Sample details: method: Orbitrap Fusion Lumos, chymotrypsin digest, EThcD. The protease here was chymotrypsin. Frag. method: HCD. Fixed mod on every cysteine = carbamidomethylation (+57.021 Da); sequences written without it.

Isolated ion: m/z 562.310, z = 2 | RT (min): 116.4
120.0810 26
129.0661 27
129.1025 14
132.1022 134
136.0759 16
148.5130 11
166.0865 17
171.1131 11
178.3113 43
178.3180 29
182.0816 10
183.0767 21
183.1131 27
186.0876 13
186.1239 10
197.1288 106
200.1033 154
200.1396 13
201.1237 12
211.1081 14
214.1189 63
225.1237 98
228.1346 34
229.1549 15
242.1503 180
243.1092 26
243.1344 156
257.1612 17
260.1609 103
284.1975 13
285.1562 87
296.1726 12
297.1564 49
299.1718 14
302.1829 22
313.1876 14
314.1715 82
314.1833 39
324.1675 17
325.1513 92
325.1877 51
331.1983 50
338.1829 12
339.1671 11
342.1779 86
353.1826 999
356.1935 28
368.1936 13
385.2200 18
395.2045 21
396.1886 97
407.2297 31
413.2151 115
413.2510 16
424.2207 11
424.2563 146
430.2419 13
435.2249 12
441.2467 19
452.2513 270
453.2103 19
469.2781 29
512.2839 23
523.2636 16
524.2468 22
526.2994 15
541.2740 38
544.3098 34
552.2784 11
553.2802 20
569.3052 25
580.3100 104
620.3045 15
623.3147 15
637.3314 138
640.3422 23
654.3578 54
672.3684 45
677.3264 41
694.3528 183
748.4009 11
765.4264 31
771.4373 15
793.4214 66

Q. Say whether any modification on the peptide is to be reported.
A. Yes (cyclisation to pyroglutamate on the N-terminus).

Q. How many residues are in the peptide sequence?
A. It contains 11 residues.

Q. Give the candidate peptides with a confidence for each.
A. (pyro)-QLQVQGGVAQL
Chance of being right: 99%
Competing matches: none found

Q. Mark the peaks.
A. 132.1022 y(1) +L, 260.1609 y(2) +Q, 331.1983 y(3) +A, 544.3098 y(6) +GGV, 672.3684 y(7) +Q, 771.4373 y(8) +V, 225.1237 b(2) +(pyro)-QL, 353.1826 b(3) +Q, 452.2513 b(4) +V, 580.3100 b(5) +Q, 637.3314 b(6) +G, 694.3528 b(7) +G, 793.4214 b(8) +V, 242.1503 y(2)-18, 243.1344 y(2)-17, 313.1876 y(3)-18, 314.1715 y(3)-17, 435.2249 b(4)-17, 620.3045 b(6)-17, 677.3264 b(7)-17, 197.1288 a(2), 325.1877 a(3), 424.2563 a(4), 765.4264 a(8), 171.1131 VA internal, 186.0876 QG internal, 200.1033 AQ internal, 200.1396 QV-28 internal, 214.1189 GGV internal, 228.1346 QV internal, 243.1092 QGG internal, 285.1562 VQG internal, 299.1718 VAQ internal, 342.1779 VQGG internal, 356.1935 QVQ internal, 413.2151 QVQG internal, 469.2781 LQVQ internal

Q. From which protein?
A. Secreted and transmembrane protein 1 (SECTM1, Q8WVN6), residues 92 to 102.